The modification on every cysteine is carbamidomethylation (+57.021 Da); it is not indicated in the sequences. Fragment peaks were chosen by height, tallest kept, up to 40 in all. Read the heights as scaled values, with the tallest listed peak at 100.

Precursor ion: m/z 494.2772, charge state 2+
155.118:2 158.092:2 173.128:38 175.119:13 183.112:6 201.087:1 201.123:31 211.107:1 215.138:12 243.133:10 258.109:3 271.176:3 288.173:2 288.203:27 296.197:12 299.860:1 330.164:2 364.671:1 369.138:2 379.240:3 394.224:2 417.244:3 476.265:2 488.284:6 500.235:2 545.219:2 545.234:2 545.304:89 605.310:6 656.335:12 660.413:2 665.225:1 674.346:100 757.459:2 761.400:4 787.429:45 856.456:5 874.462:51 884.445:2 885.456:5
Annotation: 175.119 [y1+], 288.203 [y2+], 417.244 [y3+], 488.284 [y4+], 545.304 [y5+], 674.346 [y6+], 787.429 [y7+], 874.462 [y8+], 201.123 [b2+], 158.092 [y1-NH3+], 271.176 [y2-NH3+], 656.335 [y6-H2O+], 856.456 [y8-H2O+], 183.112 [b2-H2O+], 296.197 [b3-H2O+], 173.128 [a2+], 201.087 [internal AE], 215.138 [internal IE-CO], 243.133 [internal IE], 258.109 [internal EGA], 330.164 [internal SIE]
Call: LSIEGAEIR
Est. probability: 99%
Mods: none
Calculated mass: 986.5397 Da
Intensity explained: 91%
Bond coverage: 8 of 8
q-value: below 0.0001
Observed mass: 986.540 Da

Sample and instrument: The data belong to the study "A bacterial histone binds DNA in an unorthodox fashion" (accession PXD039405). Recorded for this sample: organism: Bdellovibrio bacteriovorus; material: cells; extract: whole cell extract; method: Q Exactive, HCD, 120 min gradient. Digested with trypsin. Precursors were fragmented using HCD.